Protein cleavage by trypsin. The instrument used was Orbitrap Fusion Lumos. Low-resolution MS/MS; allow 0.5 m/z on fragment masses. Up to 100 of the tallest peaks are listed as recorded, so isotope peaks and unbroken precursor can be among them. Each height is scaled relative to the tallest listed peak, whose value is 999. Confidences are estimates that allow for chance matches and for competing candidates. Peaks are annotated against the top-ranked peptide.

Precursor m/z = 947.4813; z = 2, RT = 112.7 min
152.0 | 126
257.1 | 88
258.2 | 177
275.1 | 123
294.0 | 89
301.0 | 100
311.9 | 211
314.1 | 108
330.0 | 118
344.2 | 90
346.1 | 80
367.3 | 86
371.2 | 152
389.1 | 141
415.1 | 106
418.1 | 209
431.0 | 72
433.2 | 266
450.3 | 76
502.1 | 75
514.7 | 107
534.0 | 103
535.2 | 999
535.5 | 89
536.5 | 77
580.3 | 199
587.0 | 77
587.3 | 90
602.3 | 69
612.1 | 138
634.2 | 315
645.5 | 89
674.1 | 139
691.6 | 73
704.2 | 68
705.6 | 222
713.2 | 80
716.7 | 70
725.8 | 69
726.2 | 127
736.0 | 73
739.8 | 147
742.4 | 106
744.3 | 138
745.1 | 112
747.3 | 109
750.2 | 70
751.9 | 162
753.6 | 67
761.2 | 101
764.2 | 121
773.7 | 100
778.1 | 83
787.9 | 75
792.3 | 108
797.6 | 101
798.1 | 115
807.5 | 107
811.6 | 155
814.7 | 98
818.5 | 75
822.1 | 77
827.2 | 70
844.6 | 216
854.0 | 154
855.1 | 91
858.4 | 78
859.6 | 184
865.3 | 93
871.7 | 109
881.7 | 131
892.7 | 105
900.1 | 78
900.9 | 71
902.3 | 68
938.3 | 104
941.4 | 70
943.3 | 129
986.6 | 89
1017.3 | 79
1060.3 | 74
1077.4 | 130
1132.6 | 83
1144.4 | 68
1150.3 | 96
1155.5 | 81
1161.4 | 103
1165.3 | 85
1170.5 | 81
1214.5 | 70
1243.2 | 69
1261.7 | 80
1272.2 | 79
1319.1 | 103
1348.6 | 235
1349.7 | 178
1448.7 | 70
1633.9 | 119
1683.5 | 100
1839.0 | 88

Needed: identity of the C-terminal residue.
Lysine [K].

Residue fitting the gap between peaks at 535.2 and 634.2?
The two peaks differ by 99.0; this matches valine (V), residue mass 99.1.

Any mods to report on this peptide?
No, none to report.

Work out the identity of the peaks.
y_2-18 257.1; y_2 275.1; b_4-18 415.1; b_4 433.2; y_4 535.2; y_5 634.2; b_7-18 744.3; precursor-18(2+) 938.3; y_9 1017.3; y_10 1132.6; b_11-17 1144.4; b_11 1161.4; y_11 1261.7; y_12 1348.6; y_12+i 1349.7; y_15 1633.9

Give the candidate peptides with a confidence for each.
  IFDGLSEDGQVVVPYQK [99%]

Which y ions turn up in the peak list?
y2, y4, y5, y9, y10, y11, y12 and y15.

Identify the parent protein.
VOC family protein (H16_B1645, Q0K0P4), residues 96 to 112.

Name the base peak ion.
m/z 535.2 represents y_4, namely the last 4 residues (PYQK), charge 1+.